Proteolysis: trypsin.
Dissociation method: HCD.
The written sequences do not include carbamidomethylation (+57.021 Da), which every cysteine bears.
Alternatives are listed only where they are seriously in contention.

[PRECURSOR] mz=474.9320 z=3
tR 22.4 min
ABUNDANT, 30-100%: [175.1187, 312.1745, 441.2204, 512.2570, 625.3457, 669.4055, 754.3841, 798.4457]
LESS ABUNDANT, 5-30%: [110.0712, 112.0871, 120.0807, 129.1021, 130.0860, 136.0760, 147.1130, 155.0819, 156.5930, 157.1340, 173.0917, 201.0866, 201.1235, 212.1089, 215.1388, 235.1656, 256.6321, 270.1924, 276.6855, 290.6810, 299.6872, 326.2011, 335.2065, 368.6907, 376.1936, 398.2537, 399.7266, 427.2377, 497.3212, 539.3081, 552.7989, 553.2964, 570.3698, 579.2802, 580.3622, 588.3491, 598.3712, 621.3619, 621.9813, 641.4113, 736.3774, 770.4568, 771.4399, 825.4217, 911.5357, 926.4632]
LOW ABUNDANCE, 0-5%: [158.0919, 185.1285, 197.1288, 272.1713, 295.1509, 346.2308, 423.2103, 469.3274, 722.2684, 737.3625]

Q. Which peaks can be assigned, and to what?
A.
798.4457: b7
512.2570: y4
625.3457: y5
669.4055: b6
312.1745: y2
175.1187: y1
441.2204: y3
754.3841: y6
110.0712: imm H
497.3212: b4
598.3712: b5
299.6872: b5++
825.4217: y7
770.4568: a7
256.6321: y4++
398.2537: b3
368.6907: y6-H2O++
580.3622: b5-H2O
911.5357: b8
201.0866: int. AE
641.4113: a6
173.0917: int. TA
290.6810: b5-H2O++
736.3774: y6-H2O
326.2011: b6-H2O++
212.1089: y3-H2O++
156.5930: y2++
155.0819: int. TA-H2O
399.7266: b7++
926.4632: y8
270.1924: b2
335.2065: b6++
112.0871: imm R-NH3
570.3698: a5
201.1235: int. VT
157.1340: int. LA-CO
295.1509: y2-NH3
469.3274: a4
737.3625: y6-NH3
158.0919: y1-NH3
185.1285: int. LA
423.2103: y3-H2O

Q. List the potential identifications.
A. LRQVTAELAEHR (0.99)

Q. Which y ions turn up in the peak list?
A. y1, y2, y3, y4, y5, y6, y7 and y8.

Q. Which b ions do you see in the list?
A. b2, b3, b4, b5, b6, b7 and b8.